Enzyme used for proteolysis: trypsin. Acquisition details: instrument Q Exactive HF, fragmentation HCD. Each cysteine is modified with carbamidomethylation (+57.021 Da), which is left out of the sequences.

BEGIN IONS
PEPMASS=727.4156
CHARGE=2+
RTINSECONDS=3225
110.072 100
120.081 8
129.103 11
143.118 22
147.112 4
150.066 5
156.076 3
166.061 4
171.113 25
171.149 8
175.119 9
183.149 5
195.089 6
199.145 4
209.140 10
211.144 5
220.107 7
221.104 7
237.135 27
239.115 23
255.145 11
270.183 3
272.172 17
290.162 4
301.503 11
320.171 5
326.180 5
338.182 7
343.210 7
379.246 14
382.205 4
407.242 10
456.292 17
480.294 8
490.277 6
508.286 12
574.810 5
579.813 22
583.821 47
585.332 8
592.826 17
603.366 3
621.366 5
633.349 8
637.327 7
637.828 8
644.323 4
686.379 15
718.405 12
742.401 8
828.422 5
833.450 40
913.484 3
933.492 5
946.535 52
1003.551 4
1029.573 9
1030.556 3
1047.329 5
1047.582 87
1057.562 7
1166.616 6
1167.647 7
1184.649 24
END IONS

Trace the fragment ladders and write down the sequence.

The neutral mass is 1452.817 Da for the 2+ precursor at m/z 727.4156.

The y series is read from the C-terminus and starts from water plus a proton (19.018):
y1 175.119: +156.101 = R
y2 272.172: +97.053 = P
y3 343.210: +71.038 = A
y4 456.292: +113.082 = L/I
y5 585.332: +129.040 = E
y6 686.379: +101.047 = T
y7 833.450: +147.071 = F
y8 946.535: +113.085 = L/I
y9 1047.582: +101.047 = T
y10 1184.649: +137.067 = H
Remainder from the last y ion to MH+: 269.17 = possibly L/I + R

b series, read from the N-terminus, beginning at a proton (1.007):
b2 171.113: +170.106 = possibly A + V, or G + L/I
b3 270.183: +99.070 = V
b4 407.242: +137.059 = H
b5 508.286: +101.044 = T
b6 621.366: +113.080 = L/I

Putting the steps together: (170.106 Da)VHTLFTELAPR. This is not a full sequence. Any L could be I.

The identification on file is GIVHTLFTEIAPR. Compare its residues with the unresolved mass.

GI weighs 170.106, for the gap of 170.106.
Its calculated mass is 1452.809 Da, and the precursor gives 1452.817.

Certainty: 99%
Fragment annotation: y1 175.119; y2 272.172; y3 343.210; y4 456.292; y5 585.332; y6 686.379; y7 833.450; y8 946.535; y9 1047.582; y10 1184.649; y10++ 592.826; b2 171.113; b3 270.183; b4 407.242; b5 508.286; b6 621.366; y2-NH3 255.145; y3-NH3 326.180; y9-H2O 1029.573; y9-NH3 1030.556; y10-H2O 1166.616; y10-H2O++ 583.821; y11-H2O++ 633.349; b5-H2O 490.277; b6-H2O 603.366; a2 143.118; a4 379.246; a5 480.294; prec-H2O++ 718.405; internal-VH-CO 209.140; internal-HT-H2O 221.104; internal-VH 237.135; internal-HT 239.115; internal-VHT-H2O 320.171; internal-VHT 338.182; Imm-H 110.072; Imm-F 120.081